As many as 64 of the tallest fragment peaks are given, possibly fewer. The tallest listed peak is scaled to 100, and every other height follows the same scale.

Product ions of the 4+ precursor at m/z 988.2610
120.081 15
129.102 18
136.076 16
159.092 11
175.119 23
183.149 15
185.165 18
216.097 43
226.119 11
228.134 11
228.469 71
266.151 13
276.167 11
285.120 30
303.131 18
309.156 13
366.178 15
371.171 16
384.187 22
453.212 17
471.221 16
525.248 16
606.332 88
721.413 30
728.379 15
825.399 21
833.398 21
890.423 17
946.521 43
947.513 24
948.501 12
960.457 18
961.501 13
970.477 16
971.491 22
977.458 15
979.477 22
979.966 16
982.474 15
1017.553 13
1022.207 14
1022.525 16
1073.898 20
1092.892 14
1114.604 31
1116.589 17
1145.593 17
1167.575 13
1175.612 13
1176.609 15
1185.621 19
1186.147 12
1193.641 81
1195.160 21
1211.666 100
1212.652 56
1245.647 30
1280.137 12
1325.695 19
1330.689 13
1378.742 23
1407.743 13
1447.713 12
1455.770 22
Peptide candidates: {"SQSVSVSGPGPGPGPGLCPGPNVLLNQQNPPAPQPQHLAR": "90%"}
Chemical formula: C171H273N53O53S
Monoisotopic mass: 3949.0017 Da
Explained intensity: 52%
Bond coverage: 14 of 39
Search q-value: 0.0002
From protein: Cleavage stimulation factor subunit 2 tau variant (CSTF2T, Q9H0L4)
Organism: Homo sapiens
Precursor neutral mass: 3949.015 Da
Peak assignments:
mz,ion
1211.67,y11
606.33,y11 2+
1193.64,y22 2+
216.10,b2
946.52,y8
1114.60,y10
721.41,y6
285.12,b3-H2O
1245.65,y38 3+
1378.74,y26 2+
175.12,y1
1455.77,y28 2+
384.19,b4-H2O
1325.70,y12
303.13,b3
1116.59,y20 2+
525.25,internal PGPGLC
471.22,b5-H2O
371.17,internal NQQ
366.18,internal PGPN
1022.21,y30 3+
266.15,internal PPA
309.16,internal NPP
1017.55,y9
226.12,internal PQ
228.13,internal LN

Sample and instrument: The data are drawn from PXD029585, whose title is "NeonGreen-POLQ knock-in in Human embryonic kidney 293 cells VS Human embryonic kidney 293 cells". organism=Homo sapiens. Sample details: strain: HEK-293T; material: nuclear extract; extract: mNeonGreen-Trap immunoprecipitation. Peptides were generated by digestion with trypsin. The mass spectrometer used was Orbitrap Exploris 480, with HCD as the fragmentation method.